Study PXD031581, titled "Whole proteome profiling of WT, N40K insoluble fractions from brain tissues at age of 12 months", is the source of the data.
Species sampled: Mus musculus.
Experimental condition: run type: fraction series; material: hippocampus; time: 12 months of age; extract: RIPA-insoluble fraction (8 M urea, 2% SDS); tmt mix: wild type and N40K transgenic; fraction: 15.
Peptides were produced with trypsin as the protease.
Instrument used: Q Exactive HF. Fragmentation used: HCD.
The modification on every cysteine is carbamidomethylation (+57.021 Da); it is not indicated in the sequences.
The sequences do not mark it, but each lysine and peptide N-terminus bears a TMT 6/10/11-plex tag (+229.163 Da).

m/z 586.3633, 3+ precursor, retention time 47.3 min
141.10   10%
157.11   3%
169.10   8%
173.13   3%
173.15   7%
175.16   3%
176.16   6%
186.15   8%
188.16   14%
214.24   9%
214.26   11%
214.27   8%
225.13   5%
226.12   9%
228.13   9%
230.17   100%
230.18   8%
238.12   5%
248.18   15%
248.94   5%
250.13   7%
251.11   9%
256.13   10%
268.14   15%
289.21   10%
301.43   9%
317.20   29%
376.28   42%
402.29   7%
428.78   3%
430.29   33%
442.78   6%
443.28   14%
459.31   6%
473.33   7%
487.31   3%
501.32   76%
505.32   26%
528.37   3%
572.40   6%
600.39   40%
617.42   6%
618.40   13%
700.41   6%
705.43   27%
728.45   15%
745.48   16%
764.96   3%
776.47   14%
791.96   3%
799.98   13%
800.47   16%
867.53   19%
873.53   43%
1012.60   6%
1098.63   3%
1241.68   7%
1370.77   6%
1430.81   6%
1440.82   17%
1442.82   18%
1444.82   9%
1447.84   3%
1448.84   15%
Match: SLAVQRPASLEK, probability 99%
Formula: C72[13C]8H139N19[15N]2O22 | Error: +3.9 ppm | Matched intensity: 63% | Cleavages seen: 11 of 11 | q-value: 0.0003 | From protein: Phosphatidylinositol 4-kinase alpha (Pi4ka, E9Q3L2) | Residues: 44-55 | Species: Mus musculus | Residues the ladder does not order: none
Marked peaks: 141.10 PA-CO internal | 169.10 PA internal | 228.13 VQ internal | 230.17 cleaved tag | 238.12 PAS-H2O internal | 256.13 PAS internal | 289.21 a1 | 317.20 b1 | 376.28 y1 | 402.29 a2 | 430.29 b2 | 442.78 b6(2+) | 473.33 a3 | 487.31 y2-H2O | 501.32 b3 | 505.32 y2 | 572.40 a4 | 600.39 b4 | 618.40 y3 | 705.43 y4 | 728.45 b5 | 776.47 y5 | 867.53 b6-NH3 | 873.53 y6 | 1012.60 y7-NH3